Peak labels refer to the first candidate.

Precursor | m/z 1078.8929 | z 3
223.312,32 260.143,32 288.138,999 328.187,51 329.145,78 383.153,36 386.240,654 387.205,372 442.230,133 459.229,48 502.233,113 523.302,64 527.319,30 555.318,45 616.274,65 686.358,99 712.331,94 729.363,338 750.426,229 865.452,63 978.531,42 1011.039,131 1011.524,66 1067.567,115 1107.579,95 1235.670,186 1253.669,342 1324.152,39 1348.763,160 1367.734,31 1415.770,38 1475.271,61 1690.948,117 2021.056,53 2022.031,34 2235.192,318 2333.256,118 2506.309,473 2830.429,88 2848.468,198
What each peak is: y4 at 386.24, y5 at 523.30, y7 at 750.43, y8 at 865.45, y9 at 978.53, y10 at 1107.58, y11 at 1235.67, y12 at 1348.76, y16 at 1690.95, y19 at 2021.06, y19++ at 1011.04, y20++ at 1067.57, y21 at 2235.19, y24 at 2506.31, y24++ at 1253.67, y27 at 2848.47, b2 at 288.14, b3 at 387.21, b4 at 502.23, b5 at 616.27, b6 at 729.36, y27-H2O at 2830.43, b6-NH3 at 712.33, a2 at 260.14, internal LVD at 328.19, internal VDN at 329.15, internal LVDN at 442.23
Best match: (carb)-MLVDNLGDVTITNDGATILKEIDVQHPAAK
ID confidence: 85%
Other contenders: none of these [15%]
Formula: C139H232N38O48S | Calculated monoisotopic mass: 3233.6602 Da | Error: -1.0 ppm | Share of listed intensity explained: 89% | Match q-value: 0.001 | Protein: Archaeal thermosome (ths5, A0A060HJE7) | Order taken from the database: M1-L2, G7-V9, T12-D14, G15-I18, V24-Q25, P27-K30

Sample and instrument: The material is from Nitrososphaera viennensis EN76. The sample: strain: EN76; material: cells; treatment: copper limitation (TETA chelator); time: 13 days; extract: TRIzol protein extract. Peptides were produced with trypsin as the protease. Tandem mass spectra were obtained on Q Exactive Plus. Processing: isotope clusters collapsed and converted to charge 1; other peaks left as measured.